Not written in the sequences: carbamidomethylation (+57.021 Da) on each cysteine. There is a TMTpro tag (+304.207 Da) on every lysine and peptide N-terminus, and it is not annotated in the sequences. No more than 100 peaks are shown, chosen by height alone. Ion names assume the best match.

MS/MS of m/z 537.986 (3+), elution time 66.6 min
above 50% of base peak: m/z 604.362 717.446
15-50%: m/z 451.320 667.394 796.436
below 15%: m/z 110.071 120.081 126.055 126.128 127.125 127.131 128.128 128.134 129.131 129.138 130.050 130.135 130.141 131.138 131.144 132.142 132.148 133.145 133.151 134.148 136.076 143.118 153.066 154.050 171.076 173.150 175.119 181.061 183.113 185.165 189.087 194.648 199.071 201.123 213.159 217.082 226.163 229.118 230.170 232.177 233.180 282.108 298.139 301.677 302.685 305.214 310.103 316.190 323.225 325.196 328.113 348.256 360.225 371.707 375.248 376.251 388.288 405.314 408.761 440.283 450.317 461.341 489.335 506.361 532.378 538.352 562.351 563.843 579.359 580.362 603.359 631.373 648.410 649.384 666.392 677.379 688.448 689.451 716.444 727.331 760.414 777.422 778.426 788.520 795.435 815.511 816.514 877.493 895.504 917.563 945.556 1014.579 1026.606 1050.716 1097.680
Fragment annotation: 126.13 is reporter ion, 127.13 is reporter ion, 127.13 is reporter ion, 128.13 is reporter ion, 128.13 is reporter ion, 129.13 is reporter ion, 129.14 is reporter ion, 130.14 is reporter ion, 130.14 is reporter ion, 131.14 is reporter ion, 131.14 is reporter ion, 132.14 is reporter ion, 132.15 is reporter ion, 133.15 is reporter ion, 133.15 is reporter ion, 134.15 is reporter ion, 185.17 is internal-IV-28, 189.09 is internal-ES-28, 199.07 is internal-ES-18, 201.12 is internal-LD-28, 213.16 is internal-IV, 217.08 is internal-ES, 226.16 is y1^2, 229.12 is internal-LD, 305.21 is whole tag, 325.20 is y3-18^2, 348.26 is a1, 376.25 is b1, 451.32 is y1, 461.34 is a2, 489.34 is b2, 562.35 is y2-18, 580.36 is y2, 604.36 is b3, 649.38 is y3-18, 667.39 is y3, 689.45 is a4, 717.45 is b4, 778.43 is y4-18, 788.52 is a5, 796.44 is y4, 816.51 is b5, 877.49 is y5-18, 895.50 is y5, 917.56 is a6, 945.56 is b6, 1014.58 is b7-18
Ranking:
  ALDIVESEK [99%]
Formula: C59[13C]14H124N12[15N]4O23
Calculated mass: 1610.9376 Da
Intensity explained: 88%
Bond coverage: 8 of 8
Order taken from the database: none

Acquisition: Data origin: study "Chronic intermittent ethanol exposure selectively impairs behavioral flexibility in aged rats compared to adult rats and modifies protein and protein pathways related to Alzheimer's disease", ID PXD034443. The sample was obtained from Rattus norvegicus. The sample: material: hippocampus; time: young adult (8 weeks old at start); tmt mix: ethanol gavage and water gavage rats; fraction: 21. For digestion, trypsin was used. Instrument = Q Exactive HF.